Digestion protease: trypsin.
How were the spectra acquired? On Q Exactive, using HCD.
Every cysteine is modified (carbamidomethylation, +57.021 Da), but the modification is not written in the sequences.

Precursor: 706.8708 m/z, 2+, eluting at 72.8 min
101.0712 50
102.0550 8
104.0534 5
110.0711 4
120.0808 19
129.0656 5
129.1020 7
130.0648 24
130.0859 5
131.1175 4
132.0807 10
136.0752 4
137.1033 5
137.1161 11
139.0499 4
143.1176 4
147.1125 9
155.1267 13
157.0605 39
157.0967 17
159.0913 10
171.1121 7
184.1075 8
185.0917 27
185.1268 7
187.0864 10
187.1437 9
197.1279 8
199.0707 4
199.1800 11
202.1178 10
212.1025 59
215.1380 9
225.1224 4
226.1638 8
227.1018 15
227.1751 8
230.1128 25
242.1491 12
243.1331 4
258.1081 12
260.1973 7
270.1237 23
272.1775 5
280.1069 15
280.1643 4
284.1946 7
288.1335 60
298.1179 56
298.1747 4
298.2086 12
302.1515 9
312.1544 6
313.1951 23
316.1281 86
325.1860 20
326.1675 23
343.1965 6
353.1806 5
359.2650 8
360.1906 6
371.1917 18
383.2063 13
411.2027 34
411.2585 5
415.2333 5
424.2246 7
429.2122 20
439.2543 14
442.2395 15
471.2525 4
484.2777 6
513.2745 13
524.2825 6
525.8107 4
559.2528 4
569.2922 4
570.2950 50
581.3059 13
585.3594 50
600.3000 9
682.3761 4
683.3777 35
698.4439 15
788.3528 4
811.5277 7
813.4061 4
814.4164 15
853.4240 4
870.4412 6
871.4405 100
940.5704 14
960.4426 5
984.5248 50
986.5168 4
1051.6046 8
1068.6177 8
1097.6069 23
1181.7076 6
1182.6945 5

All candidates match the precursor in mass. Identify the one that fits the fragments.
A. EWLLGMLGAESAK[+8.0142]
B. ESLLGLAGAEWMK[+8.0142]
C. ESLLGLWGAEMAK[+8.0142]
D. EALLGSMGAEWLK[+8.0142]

A - EWLLGMLGAESAK[+8.0142]. The number of matched b and y ions is 13 for A, 1 for B, 2 for C and 2 for D.

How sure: 99%
Peak assignments: [(101.07, "internal GA-28"), (102.06, "a1"), (104.05, "immonium M"), (129.07, "internal GA"), (137.12, "y1-18"), (143.12, "internal LG-28"), (155.13, "y1"), (159.09, "immonium W"), (171.11, "internal LG"), (199.18, "internal LL-28"), (226.16, "y2"), (227.18, "internal LL"), (242.15, "internal LGA"), (258.11, "internal GAE"), (284.19, "internal LLG"), (288.13, "a2"), (298.12, "b2-18"), (302.15, "internal LGM"), (313.20, "y3"), (316.13, "b2"), (371.19, "internal LGAE"), (411.20, "b3-18"), (415.23, "internal LLGM"), (424.22, "y4-18"), (429.21, "b3"), (442.24, "y4"), (513.27, "y5"), (524.28, "b4-18"), (570.30, "y6"), (581.31, "b5-18"), (683.38, "y7"), (814.42, "y8"), (853.42, "y9-18"), (871.44, "y9"), (984.52, "y10"), (1097.61, "y11")]